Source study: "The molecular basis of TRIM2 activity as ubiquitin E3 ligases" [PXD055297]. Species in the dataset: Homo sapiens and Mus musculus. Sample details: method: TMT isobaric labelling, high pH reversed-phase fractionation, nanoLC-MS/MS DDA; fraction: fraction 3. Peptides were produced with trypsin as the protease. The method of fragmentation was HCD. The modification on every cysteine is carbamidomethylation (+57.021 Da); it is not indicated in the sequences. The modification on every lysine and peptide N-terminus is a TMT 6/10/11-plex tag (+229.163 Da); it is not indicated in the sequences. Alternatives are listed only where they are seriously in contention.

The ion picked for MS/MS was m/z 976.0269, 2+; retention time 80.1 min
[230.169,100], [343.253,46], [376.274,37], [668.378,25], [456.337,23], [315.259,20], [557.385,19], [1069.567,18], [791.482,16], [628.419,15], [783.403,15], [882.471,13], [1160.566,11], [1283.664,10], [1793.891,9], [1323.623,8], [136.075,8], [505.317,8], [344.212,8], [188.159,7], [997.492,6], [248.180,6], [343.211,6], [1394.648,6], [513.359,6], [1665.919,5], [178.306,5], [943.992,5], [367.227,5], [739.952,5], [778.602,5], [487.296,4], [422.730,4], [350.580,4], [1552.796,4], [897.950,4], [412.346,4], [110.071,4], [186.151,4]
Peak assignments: y1 +K (376.274) | y2 +E (505.317) | y3 +Y (668.378) | y4 +D (783.403) | y5 +V (882.471) | y6 +D (997.492) | y7 +Y (1160.566) | y8 +Y (1323.623) | y9 +A (1394.648) | b1 +L (343.253) | b2 +L (456.337) | b3 +T (557.385) | b4 +A (628.419) | b5 +Y (791.482) | b7 +YD (1069.567) | b9 +VD (1283.664) | a1 (315.259) | immonium Y (136.075) | cleaved tag (230.169)
Match: LLTAYYDVDYEK
Probability correct: 0.99
Modified residues: only the fixed ones | Formula: C86[13C]8H141N15[15N]2O27 | Monoisotopic mass: 1950.0392 Da | Error: +0.0 ppm | Share of listed intensity explained: 79% | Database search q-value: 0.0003 | Protein: Protein disulfide-isomerase A3 (Pdia3, P27773) | Residues: 260-271 | Taxon: Mus musculus | Neutral mass: 1950.039 Da | Cleavage: one end was not made by the enzyme | Stretches of unproven order: none